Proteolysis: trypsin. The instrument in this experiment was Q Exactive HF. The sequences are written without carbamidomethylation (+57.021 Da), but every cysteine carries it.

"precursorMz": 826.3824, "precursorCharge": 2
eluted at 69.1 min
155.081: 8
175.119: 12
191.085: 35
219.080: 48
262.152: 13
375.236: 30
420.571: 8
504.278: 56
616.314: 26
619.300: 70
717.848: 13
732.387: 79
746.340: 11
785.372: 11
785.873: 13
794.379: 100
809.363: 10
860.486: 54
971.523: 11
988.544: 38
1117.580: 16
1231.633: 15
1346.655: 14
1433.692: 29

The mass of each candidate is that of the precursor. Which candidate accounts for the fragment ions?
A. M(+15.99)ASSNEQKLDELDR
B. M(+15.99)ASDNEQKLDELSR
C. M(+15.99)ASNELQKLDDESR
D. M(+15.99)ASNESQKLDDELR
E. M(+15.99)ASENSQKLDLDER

Final answer: B, M(+15.99)ASDNEQKLDELSR.

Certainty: confident
Ion assignments:
* 794.379 = prec-CH4SO++
* 732.387 = y6
* 619.300 = y5
* 504.278 = y4
* 860.486 = y7
* 219.080 = b2
* 988.544 = y8
* 191.085 = a2
* 375.236 = y3
* 1433.692 = y12
* 616.314 = y10++
* 1117.580 = y9
* 1231.633 = y10
* 1346.655 = y11
* 262.152 = y2
* 175.119 = y1
* 971.523 = y8-NH3
* 155.081 = b2-CH4SO